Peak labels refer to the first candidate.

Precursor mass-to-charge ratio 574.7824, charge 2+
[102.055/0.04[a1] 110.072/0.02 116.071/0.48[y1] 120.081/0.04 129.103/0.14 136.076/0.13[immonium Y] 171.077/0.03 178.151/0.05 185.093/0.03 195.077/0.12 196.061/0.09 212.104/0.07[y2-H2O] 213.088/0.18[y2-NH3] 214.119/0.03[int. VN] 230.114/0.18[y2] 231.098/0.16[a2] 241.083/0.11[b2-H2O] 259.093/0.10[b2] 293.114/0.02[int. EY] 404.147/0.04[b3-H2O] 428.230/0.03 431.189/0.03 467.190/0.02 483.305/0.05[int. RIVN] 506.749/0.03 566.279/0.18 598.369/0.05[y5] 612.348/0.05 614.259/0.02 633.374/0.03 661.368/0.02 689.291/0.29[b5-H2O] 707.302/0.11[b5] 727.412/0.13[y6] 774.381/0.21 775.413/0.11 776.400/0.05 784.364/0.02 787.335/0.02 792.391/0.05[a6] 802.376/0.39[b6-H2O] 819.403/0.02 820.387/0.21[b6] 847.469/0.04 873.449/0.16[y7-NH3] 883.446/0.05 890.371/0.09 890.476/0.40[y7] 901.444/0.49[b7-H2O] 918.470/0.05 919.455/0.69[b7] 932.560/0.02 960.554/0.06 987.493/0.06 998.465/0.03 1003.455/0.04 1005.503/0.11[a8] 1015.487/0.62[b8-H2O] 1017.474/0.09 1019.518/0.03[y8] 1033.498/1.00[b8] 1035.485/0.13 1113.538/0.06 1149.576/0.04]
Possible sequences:
#1 EEYERIVNP (very high, 99%)
Formula: C50H77N13O18 | Theoretical neutral mass: 1147.5510 Da | Error: -0.6 ppm | Matched intensity: 75% | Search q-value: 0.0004 | Protein's organism: Homo sapiens

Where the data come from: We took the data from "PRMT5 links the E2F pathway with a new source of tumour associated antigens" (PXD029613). The sample derives from Homo sapiens. Experimental condition: strain: HCT116; material: colon cancer cells. The analysis was done without digesting the sample with a protease. MS/MS acquired on Orbitrap Fusion Lumos.